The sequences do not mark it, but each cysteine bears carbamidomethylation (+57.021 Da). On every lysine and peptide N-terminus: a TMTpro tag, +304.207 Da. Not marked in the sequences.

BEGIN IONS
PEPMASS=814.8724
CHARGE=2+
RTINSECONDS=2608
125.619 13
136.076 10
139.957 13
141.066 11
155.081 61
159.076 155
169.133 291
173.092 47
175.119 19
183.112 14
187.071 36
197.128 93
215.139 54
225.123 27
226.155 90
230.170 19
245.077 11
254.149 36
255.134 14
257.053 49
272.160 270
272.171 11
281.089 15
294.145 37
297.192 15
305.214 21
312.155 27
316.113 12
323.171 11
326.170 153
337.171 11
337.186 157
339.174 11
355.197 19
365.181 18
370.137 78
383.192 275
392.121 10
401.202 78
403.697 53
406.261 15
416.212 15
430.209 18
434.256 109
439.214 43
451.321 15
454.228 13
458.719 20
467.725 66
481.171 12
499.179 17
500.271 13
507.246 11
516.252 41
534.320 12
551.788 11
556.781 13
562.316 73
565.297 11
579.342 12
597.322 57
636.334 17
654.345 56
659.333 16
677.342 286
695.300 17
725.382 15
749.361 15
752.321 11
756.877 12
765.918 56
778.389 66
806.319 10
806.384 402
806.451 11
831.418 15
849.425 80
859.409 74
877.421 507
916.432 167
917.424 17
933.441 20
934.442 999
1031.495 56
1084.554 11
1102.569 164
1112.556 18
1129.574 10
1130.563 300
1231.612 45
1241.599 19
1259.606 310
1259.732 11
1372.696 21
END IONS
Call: EQDEAGPVEIS[Phospho]A
Confidence: 99%
Mods: phosphorylation on S11; Formula: C59[13C]7H107N14[15N]2O29P; Error: -0.0 ppm; Bonds covered: 10 of 11; From protein: Hepatic and glial cell adhesion molecule (HEPACAM, Q14CZ8); Species: Homo sapiens
Ions assigned: 155.081 [internal GP]; 159.076 [y2-H3PO4]; 169.133 [internal PV-CO]; 197.128 [internal PV]; 245.077 [internal DE]; 254.149 [internal GPV]; 257.053 [y2]; 272.160 [y3-H3PO4]; 281.089 [internal IS[Phospho]]; 305.214 [tag ion]; 316.113 [internal DEA]; 326.170 [internal PVE]; 370.137 [y3]; 383.192 [internal GPVE]; 401.202 [y4-H3PO4]; 406.261 [a1]; 434.256 [b1]; 481.171 [y4-H2O]; 499.179 [y4]; 500.271 [y5-H3PO4]; 534.320 [a2]; 562.316 [b2]; 597.322 [y6-H3PO4]; 654.345 [y7-H3PO4]; 659.333 [b3-H2O]; 677.342 [b3]; 695.300 [y6]; 725.382 [y8-H3PO4]; 752.321 [y7]; 778.389 [a4]; 806.384 [b4]; 849.425 [a5]; 859.409 [b5-H2O]; 877.421 [b5]; 916.432 [b6-H2O]; 917.424 [b6-NH3]; 934.442 [b6]; 1031.495 [b7]; 1102.569 [a8]; 1112.556 [b8-H2O]; 1130.563 [b8]; 1231.612 [a9]; 1241.599 [b9-H2O]; 1259.606 [b9]; 1372.696 [b10]

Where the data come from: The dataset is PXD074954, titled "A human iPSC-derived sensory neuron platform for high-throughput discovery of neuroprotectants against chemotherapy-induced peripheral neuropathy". Species sampled: Homo sapiens. Experimental condition: run type: fraction series; extract: Fe-NTA phosphopeptide enrichment; fraction: 5. The proteins underwent trypsin digestion. Instrument and fragmentation method: Orbitrap Ascend, HCD.